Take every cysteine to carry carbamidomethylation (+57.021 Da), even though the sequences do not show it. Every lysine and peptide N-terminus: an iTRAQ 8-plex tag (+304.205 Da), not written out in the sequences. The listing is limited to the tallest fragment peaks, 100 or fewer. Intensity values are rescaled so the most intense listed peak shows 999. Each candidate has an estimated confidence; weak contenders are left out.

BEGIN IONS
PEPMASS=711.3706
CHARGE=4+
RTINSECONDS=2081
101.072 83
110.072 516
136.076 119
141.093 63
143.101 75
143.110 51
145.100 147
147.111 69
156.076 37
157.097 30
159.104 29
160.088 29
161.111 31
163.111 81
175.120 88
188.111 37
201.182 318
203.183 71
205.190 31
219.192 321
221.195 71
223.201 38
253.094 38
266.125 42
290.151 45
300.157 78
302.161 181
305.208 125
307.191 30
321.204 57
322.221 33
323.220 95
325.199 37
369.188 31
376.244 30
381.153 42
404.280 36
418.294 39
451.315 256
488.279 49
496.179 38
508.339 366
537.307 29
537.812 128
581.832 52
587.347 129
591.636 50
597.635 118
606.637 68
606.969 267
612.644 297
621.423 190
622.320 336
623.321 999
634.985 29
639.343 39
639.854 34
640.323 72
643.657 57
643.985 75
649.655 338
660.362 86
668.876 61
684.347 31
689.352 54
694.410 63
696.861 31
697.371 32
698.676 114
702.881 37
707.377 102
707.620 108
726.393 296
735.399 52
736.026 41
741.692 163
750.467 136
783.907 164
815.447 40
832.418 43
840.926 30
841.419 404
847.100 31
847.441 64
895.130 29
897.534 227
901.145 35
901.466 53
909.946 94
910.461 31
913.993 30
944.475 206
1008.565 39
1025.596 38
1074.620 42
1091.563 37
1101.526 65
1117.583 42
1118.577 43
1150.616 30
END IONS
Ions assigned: 451.315: y(1) | 508.339: y(2) | 621.423: y(3) | 750.467: y(4) | 897.534: y(5) | 1025.596: y(6) | 581.832: y(7)²⁺ | 639.343: y(8)²⁺ | 623.321: y(13)³⁺ | 325.199: b(3)²⁺ | 488.279: b(7)²⁺ | 1074.620: b(8) | 537.812: b(8)²⁺ | 587.347: b(9)²⁺ | 668.876: b(10)²⁺ | 726.393: b(11)²⁺ | 840.926: b(13)²⁺ | 606.637: b(14)³⁺ | 1008.565: y(6)-NH3 | 660.362: b(10)-NH3²⁺ | 832.418: b(13)-NH3²⁺ | 300.157: int(EIG) | 381.153: int(DHQ) | 101.072: immonium Q | 110.072: immonium H | 136.076: immonium Y
Candidate peptides:
- TSRPGTAVVYDNDHQFEIGK (confidence 0.90)
Monoisotopic mass: 2841.4871 Da
Precursor error: -11.9 ppm
Matched intensity: 39%
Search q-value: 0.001
Organism: Penaeus vannamei

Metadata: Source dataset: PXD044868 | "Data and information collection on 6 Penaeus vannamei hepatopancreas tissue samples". Biological source: Penaeus vannamei. The protein sample was treated with trypsin for digestion. What were the spectra measured on? Q Exactive HF.